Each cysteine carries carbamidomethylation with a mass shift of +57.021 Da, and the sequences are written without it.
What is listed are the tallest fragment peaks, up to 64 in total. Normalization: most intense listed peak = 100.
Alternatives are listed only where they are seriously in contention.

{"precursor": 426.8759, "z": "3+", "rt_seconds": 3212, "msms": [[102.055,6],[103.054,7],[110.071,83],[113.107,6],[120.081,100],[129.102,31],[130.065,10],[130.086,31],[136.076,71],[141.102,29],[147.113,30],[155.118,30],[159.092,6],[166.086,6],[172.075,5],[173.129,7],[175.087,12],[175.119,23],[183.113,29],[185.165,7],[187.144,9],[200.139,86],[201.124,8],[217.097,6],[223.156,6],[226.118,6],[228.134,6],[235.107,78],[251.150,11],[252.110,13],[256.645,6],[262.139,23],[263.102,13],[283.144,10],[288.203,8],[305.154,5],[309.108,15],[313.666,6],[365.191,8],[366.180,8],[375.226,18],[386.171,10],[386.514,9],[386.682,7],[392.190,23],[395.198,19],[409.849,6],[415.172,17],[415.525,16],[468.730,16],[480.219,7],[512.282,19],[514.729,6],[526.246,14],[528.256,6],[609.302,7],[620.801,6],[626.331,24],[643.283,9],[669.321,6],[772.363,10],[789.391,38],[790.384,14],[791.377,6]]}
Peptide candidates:
* NIDFYNHLDK	0.99
PTMs: none
Calculated mass: 1277.6041 Da
Error: +1.4 ppm
Bond coverage: 8 of 9
Precursor neutral mass: 1277.606 Da
Ions assigned: imm. H (110.071); imm. F (120.081); y1-H2O (129.102); y1-NH3 (130.086); imm. Y (136.076); y1 (147.113); a2 (200.139); int(HL-CO) (223.156); b2 (228.134); int(DF-CO) (235.107); int(HL) (251.150); int(NH) (252.110); y4²⁺ (256.645); y2 (262.139); int(DF) (263.102); y5-NH3²⁺ (305.154); y5²⁺ (313.666); int(NHL) (365.191); y3 (375.226); y6-NH3²⁺ (386.682); y6²⁺ (395.198); int(YNH) (415.172); y7²⁺ (468.730); int(NHLD) (480.219); y4 (512.282); y8²⁺ (526.246); int(YNHL) (528.256); y5-NH3 (609.302); y5 (626.331); y6-NH3 (772.363); y6 (789.391)

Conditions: Origin (species): Homo sapiens. Fragmentation = HCD.